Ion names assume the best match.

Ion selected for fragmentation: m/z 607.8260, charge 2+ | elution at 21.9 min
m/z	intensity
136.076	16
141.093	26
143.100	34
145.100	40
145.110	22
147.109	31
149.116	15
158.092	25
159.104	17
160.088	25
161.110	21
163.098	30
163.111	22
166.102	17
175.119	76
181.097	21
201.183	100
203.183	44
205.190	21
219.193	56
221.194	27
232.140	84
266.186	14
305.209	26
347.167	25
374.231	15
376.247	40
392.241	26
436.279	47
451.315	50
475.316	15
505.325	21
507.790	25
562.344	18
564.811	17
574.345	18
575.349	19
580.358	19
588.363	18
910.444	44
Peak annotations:
- Imm-Y, 136.076
- y1-NH3, 158.092
- y1, 175.119
- b1, 376.247
- b2, 475.316
Assignment: (+304.21)-AVYEC(+57.02)LR - fairly confident
Modified residues: an iTRAQ 8-plex tag on the N-terminus and carbamidomethylation on C5 | Elemental formula: C46[13C]7H87N14[15N]O15S | Share of listed intensity explained: 14% | Backbone bonds with an ion: 3 of 6 | Species: Microcystis aeruginosa | Measured neutral mass: 1213.637 Da

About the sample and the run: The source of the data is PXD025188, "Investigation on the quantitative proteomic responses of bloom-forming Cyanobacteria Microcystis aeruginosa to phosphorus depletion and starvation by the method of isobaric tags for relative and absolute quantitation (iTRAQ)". The sample under study is from Microcystis aeruginosa. Sample details: strain: FACHB-905; material: cells; medium: BG-11 with varied phosphorus; time: 7 days; mixed conditions: phosphorus 5.4 mg/L (2 replicates), 0.054 mg/L (3 replicates), 0 mg/L (3 replicates); fraction: SCX fraction 5. Digested with trypsin. Mass spectrometer: Q Exactive HF. Fragmentation method: HCD.